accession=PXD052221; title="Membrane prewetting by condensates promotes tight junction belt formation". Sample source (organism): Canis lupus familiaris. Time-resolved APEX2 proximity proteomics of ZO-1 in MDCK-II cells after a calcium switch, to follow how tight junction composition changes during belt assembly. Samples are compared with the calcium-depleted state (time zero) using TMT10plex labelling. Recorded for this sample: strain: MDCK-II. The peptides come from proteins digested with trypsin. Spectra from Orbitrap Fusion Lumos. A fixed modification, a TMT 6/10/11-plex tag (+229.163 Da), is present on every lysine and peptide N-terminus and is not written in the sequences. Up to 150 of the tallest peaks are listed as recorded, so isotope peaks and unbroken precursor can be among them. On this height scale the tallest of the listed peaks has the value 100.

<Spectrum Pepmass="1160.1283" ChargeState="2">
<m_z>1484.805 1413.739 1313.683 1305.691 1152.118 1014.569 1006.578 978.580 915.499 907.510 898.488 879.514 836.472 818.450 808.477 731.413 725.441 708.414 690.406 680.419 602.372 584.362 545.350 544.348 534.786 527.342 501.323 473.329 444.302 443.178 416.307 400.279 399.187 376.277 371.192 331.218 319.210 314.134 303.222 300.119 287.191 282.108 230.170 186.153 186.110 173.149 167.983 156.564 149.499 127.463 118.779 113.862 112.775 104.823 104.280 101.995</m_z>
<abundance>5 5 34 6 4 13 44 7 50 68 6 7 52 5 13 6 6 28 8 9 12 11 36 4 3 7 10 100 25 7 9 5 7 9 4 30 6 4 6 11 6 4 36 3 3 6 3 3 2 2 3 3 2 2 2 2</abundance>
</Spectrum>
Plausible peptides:
* TITYQAVPSDVPSEEPK (prob. 99%)
Elemental formula: C98[13C]8H169N21[15N]2O34; Monoisotopic mass: 2318.2411 Da; Explained intensity: 87%; Backbone bonds with an ion: 14 of 16; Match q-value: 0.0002; Taxon: Canis lupus; Neutral mass: 2318.242 Da; Residues whose order the peaks leave open: P8-D10
Ion assignments:
230.170 → whole tag
282.108 → int(PSD-H2O)
300.119 → int(PSD)
303.222 → a1
314.134 → int(PSE)
331.218 → b1
376.277 → y1
399.187 → int(VPSD)
416.307 → a2
443.178 → int(PSEE)
444.302 → b2
473.329 → y2
527.342 → b3-H2O
545.350 → b3
584.362 → y3-H2O
602.372 → y3
680.419 → a4
690.406 → b4-H2O
708.414 → b4
731.413 → y4
808.477 → a5
818.450 → y5
836.472 → b5
879.514 → a6
907.510 → b6
915.499 → y6
978.580 → a7
1006.578 → b7
1014.569 → y7
1305.691 → b10
1313.683 → y10